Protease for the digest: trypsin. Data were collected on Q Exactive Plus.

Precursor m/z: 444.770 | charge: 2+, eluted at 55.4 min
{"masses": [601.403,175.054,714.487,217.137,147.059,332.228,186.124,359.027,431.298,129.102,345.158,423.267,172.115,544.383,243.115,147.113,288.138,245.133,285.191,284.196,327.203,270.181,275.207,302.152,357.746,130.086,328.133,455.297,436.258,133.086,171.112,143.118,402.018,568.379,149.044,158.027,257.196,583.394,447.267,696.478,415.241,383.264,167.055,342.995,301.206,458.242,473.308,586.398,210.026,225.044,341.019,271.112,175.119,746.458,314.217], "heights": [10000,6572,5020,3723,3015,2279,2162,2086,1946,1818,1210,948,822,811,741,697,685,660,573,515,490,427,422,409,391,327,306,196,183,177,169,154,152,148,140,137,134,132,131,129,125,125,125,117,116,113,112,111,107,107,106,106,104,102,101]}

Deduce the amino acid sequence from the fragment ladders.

A neutral mass of 887.525 Da follows from the precursor at m/z 444.770 with charge 2+.

We read the y series from the C-terminus, starting from water plus a proton (19.018):
y1 147.113: +128.095 = K
y2 275.207: +128.094 = K
y3 332.228: +57.021 = G
y4 431.298: +99.070 = V
y5 544.383: +113.085 = L/I
y6 601.403: +57.020 = G
y7 714.487: +113.084 = L/I
Subtract the last y ion from the whole peptide (MH+): 174.05 = a gap, perhaps A + C, or S + S

b series, read from the N-terminus, starting from a proton (1.007):
b? 175.054: +174.047 = a gap, perhaps A + C, or S + S
b? 288.138: +113.084 = L/I
b? 345.158: +57.020 = G
b? 458.242: +113.084 = L/I

Partial sequence: <gap 174.047>LGLVGKK. L is written for L/I.

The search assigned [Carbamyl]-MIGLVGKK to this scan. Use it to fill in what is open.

- [Carbamyl]-M: calculated 174.046, observed 174.047
Whole peptide: calculated 887.526 Da, measured 887.525.

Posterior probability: 0.90
Fragment ions: 147.113: y1 | 275.207: y2 | 332.228: y3 | 431.298: y4 | 544.383: y5 | 601.403: y6 | 301.206: y6^2+ | 714.487: y7 | 357.746: y7^2+ | 175.054: b1 | 288.138: b2 | 345.158: b3 | 458.242: b4 | 129.102: y1-H2O | 130.086: y1-NH3 | 257.196: y2-H2O | 314.217: y3-H2O | 147.059: a1 | 436.258: precursor-NH3^2+ | 143.118: internal IG-CO | 171.112: internal IG | 186.124: internal GK | 270.181: internal GLV | 284.196: internal IGL | 285.191: internal VGK | 327.203: internal GLVG | 383.264: internal IGLV